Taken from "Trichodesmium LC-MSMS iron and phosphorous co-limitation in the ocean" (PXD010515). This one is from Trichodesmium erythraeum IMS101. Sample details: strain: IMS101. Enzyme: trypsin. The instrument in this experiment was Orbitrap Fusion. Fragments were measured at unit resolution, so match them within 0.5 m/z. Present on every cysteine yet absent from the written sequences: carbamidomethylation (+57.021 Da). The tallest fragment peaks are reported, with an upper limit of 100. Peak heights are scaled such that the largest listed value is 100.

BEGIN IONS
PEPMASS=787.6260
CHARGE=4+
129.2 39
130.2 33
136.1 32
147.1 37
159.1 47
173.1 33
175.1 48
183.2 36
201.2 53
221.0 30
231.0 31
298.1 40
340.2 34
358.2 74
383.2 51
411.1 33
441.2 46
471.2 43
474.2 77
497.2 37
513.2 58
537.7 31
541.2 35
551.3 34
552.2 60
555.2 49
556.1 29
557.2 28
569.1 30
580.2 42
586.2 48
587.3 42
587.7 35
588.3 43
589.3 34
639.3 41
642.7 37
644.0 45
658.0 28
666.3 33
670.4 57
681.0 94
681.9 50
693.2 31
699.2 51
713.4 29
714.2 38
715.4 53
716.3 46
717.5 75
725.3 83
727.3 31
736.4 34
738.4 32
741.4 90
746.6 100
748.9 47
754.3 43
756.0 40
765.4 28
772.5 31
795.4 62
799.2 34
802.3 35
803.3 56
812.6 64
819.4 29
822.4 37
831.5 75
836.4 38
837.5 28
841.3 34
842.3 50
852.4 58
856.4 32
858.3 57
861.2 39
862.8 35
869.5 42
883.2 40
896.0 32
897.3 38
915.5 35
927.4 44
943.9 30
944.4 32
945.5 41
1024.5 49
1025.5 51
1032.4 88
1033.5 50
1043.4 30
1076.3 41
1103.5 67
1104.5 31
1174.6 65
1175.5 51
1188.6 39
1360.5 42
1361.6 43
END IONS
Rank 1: EADINLRDDNQATALM[Oxidation]WAAYQGHTEAVK [0.99]
Modifications: oxidation on M16; Formula: C134H207N39O47S; Theoretical neutral mass: 3146.4727 Da; Precursor error: +0.7 ppm; Bond coverage: 8 of 27; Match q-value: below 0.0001; From protein: Ankyrin (Tery_1000, Q117E6); Location: 425-452
Assignments: 741.4 = y7 | 1032.4 = y9 | 1103.5 = y10 | 1174.6 = y11 | 201.2 = b2 | 1175.5 = y11+i | 1033.5 = y9+i | 159.1 = imm W | 927.4 = b8 | 869.5 = y8 | 1360.5 = y12 or y24^2 | 147.1 = y1 | 173.1 = a2 | 136.1 = imm Y | 1104.5 = y10+i